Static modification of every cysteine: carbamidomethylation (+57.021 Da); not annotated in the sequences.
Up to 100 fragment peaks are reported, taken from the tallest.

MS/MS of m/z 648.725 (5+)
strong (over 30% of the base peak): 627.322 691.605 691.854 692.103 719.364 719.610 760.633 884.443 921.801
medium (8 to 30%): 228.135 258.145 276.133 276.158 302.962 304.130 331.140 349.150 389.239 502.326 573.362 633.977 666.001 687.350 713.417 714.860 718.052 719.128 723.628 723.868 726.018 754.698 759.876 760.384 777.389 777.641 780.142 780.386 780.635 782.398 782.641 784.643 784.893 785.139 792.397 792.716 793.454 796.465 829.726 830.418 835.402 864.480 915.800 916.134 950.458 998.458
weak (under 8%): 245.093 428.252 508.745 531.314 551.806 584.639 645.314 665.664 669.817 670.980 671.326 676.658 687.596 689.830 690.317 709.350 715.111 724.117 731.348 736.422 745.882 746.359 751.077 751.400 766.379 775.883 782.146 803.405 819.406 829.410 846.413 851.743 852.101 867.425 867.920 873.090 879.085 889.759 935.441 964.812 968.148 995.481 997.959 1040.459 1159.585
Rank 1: NSFQPISSLRDDERRESATADAGYAILEK - 0.90
Calculated mass: 3238.5854 Da
Intensity explained: 21%
Backbone bonds with an ion: 12 of 28
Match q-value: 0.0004
Protein: RNA-binding protein 10 (RBM10, P98175)
Location: 671-699
Protein's organism: Homo sapiens
Observed mass: 3238.589 Da
Annotated peaks: 627.322 y17^3, 921.801 y25^3, 389.239 y3, 573.362 y5, 349.150 b3, 793.454 y7, 502.326 y4, 258.145 y2-H2O, 864.480 y8, 835.402 b23^3, 276.158 y2, 666.001 y18^3 iso1, 687.350 b6, 792.716 b21^3, 331.140 b3-H2O, 736.422 y6, 665.664 y18^3, 851.743 y23^3, 645.314 p-NH3^5, 889.759 b24^3

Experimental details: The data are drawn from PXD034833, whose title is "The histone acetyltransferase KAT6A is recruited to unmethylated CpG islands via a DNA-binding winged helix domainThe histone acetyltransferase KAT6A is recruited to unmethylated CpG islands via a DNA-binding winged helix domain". Sample species: Homo sapiens. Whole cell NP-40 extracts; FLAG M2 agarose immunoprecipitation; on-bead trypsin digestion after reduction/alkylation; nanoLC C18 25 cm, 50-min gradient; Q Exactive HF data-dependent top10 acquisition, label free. Digested with trypsin. Note that the data were acquired on Q Exactive HF with HCD fragmentation.